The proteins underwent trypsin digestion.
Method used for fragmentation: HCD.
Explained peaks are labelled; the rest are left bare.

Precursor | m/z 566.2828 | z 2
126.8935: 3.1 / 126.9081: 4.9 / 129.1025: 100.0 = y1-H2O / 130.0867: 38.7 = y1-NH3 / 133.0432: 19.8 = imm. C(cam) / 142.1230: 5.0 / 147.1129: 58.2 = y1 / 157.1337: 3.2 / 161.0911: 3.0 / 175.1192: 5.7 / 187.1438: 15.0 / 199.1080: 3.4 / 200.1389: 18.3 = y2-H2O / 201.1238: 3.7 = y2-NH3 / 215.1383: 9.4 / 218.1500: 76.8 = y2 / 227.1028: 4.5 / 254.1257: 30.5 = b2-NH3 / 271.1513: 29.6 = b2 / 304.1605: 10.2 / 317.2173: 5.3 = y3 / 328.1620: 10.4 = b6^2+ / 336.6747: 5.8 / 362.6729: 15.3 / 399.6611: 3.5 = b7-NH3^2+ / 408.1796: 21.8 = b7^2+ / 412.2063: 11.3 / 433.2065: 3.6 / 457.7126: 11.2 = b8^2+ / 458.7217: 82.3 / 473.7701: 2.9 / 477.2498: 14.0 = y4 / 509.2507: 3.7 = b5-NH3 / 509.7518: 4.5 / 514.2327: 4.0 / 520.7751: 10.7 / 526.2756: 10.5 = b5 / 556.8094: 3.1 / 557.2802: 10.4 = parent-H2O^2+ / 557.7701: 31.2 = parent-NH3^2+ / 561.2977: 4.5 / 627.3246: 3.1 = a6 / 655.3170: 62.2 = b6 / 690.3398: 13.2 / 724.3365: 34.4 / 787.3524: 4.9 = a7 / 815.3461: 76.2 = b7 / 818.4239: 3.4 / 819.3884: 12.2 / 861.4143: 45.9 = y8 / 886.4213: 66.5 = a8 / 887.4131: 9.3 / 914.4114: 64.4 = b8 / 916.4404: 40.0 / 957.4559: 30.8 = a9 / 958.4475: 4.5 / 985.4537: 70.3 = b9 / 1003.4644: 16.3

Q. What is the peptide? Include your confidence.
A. NRPSAEC(+57.02)VAK (confidence 0.99)

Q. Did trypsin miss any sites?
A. It has none.

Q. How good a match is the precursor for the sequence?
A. The computed m/z is 566.2824; the error is therefore +0.7 ppm.